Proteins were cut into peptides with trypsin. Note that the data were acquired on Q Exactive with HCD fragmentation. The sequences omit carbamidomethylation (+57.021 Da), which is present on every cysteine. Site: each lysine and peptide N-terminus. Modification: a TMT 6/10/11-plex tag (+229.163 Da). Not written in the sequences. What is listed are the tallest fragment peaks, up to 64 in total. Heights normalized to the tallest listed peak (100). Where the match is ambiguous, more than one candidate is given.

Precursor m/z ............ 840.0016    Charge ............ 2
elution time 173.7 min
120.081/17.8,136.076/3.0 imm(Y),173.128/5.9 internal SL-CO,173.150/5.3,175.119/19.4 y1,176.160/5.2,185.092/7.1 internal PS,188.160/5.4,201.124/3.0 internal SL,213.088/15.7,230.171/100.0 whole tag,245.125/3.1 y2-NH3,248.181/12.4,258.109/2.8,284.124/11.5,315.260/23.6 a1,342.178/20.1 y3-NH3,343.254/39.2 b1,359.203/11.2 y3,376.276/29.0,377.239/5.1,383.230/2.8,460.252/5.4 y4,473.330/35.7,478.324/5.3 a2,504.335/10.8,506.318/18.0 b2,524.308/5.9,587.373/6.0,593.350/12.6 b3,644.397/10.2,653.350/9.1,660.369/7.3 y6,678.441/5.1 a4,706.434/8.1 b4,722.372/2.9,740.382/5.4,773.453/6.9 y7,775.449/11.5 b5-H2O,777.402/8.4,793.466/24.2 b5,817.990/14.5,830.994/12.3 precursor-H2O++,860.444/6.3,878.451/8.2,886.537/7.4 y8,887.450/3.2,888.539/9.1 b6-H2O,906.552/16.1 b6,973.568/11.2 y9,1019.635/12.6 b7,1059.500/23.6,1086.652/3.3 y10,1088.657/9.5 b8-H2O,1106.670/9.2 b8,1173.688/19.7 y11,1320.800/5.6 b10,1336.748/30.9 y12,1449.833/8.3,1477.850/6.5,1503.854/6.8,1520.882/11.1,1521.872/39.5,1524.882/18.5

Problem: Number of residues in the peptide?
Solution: 13 residues.

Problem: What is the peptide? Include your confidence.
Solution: LYSLSLLSLTPSR [very high]

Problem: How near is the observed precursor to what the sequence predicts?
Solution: Calculated m/z: 840.0007; error: +1.1 ppm.

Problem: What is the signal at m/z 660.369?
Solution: You are looking at y6 at m/z 660.369, which corresponds to the last 6 residues (SLTPSR), charge 1+.